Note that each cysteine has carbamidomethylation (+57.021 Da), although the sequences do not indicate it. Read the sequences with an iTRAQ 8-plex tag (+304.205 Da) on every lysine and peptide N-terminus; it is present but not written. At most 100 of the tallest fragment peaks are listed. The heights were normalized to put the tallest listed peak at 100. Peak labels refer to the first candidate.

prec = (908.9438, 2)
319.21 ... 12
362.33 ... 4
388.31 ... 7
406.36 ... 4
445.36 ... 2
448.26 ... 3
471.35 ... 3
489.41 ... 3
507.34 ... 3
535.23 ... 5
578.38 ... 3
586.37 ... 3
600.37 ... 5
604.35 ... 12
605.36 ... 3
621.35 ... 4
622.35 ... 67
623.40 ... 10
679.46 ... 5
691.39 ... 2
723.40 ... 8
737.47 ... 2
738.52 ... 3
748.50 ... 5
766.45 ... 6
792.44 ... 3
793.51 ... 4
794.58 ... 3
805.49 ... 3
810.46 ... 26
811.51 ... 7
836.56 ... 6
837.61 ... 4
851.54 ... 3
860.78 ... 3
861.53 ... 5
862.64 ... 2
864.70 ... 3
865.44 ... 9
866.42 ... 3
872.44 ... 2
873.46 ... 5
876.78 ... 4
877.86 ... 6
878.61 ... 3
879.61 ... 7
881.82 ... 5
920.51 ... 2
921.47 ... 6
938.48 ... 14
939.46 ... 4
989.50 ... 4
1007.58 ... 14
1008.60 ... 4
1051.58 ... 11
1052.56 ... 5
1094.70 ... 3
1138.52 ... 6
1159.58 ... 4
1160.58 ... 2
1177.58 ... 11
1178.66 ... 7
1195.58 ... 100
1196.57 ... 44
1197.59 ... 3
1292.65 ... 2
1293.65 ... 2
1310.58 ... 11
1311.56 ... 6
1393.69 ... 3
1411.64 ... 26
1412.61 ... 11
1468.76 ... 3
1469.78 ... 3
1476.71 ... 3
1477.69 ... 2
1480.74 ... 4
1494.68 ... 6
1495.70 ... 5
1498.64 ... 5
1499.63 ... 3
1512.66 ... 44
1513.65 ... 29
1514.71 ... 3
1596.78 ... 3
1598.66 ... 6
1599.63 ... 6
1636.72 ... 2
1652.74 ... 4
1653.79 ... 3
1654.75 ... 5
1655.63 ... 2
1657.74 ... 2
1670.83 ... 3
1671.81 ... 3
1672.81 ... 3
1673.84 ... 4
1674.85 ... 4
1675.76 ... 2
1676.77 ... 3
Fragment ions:
- 319.21: y3
- 406.36: b1
- 448.26: y4
- 489.41: b2-H2O
- 507.34: b2
- 535.23: y5
- 604.35: b3-H2O or y6-H2O
- 622.35: y6 or b3
- 679.46: b4
- 723.40: y7
- 738.52: a5
- 748.50: b5-H2O
- 766.45: b5
- 792.44: y8-H2O
- 810.46: y8
- 811.51: y8 isotope
- 851.54: a6
- 861.53: b6-H2O
- 862.64: b6-H2O isotope
- 879.61: b6
- 920.51: y9-H2O
- 921.47: y9-NH3
- 938.48: y9
- 939.46: y9 isotope
- 989.50: b7-H2O
- 1007.58: b7
- 1008.60: b7 isotope
- 1051.58: y10
- 1052.56: y10 isotope
- 1094.70: b8
- 1138.52: y11
- 1177.58: y12-H2O or b9-H2O
- 1195.58: y12
- 1196.57: y12 isotope
- 1292.65: y13-H2O
- 1293.65: y13-NH3
- 1310.58: y13
- 1311.56: y13 isotope
- 1393.69: y14-H2O
- 1411.64: y14
- 1412.61: y14 isotope
- 1480.74: b12-H2O
ID: TTDGSLQSTSSEGSR
Conf.: near certain
Not ruled out: none
PTMs: only the fixed ones | Elemental formula: C64[13C]7H121N22[15N]O32 | Calculated mass: 1815.8753 Da | Bonds covered: 11 of 14 | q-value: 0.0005 | Observed mass: 1815.873 Da

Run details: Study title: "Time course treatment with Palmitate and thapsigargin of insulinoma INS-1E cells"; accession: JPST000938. Source organism: Rattus rattus. Experimental condition: material: INS-1E insulinoma cells; strain: INS-1E. Digestion protease: trypsin. Instrument = LTQ Orbitrap Velos; fragmentation = CID. Fragment m/z values are accurate only to about 0.5.